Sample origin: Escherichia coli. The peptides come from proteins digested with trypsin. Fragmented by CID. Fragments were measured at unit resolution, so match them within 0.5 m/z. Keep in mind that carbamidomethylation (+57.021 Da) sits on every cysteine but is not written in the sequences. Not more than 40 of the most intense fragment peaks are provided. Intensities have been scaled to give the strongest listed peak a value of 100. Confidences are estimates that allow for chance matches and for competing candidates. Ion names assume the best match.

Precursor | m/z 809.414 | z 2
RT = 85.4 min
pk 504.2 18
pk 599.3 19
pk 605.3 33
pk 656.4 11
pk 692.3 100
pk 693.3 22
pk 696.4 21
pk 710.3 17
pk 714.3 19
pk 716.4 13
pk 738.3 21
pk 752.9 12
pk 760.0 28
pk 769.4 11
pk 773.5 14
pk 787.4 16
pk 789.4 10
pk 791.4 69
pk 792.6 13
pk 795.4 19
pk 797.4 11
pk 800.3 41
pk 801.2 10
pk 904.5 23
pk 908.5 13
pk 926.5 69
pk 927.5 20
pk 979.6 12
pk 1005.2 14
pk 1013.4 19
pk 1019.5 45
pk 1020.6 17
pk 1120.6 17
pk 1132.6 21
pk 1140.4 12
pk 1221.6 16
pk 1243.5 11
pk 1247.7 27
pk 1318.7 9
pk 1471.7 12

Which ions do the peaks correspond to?
504.2 y4; 599.3 b6; 605.3 y5; 692.3 y6; 693.3 y6 iso1; 696.4 b7-H2O; 714.3 b7; 716.4 y13++; 787.4 y7-H2O; 795.4 b8-H2O; 800.3 parent-H2O++; 904.5 y8; 908.5 b9-H2O; 926.5 b9; 927.5 b9 iso1; 1013.4 b10; 1019.5 y9; 1020.6 y9 iso1; 1132.6 y10; 1243.5 b12; 1247.7 y11; 1318.7 y12; 1471.7 b14

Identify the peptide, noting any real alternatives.
ADLADLDVLSTEDLK, confident

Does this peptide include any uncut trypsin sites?
There are none.

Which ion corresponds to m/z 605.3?
m/z 605.3 is identified as y5, representing the last 5 residues (TEDLK), charge 1+.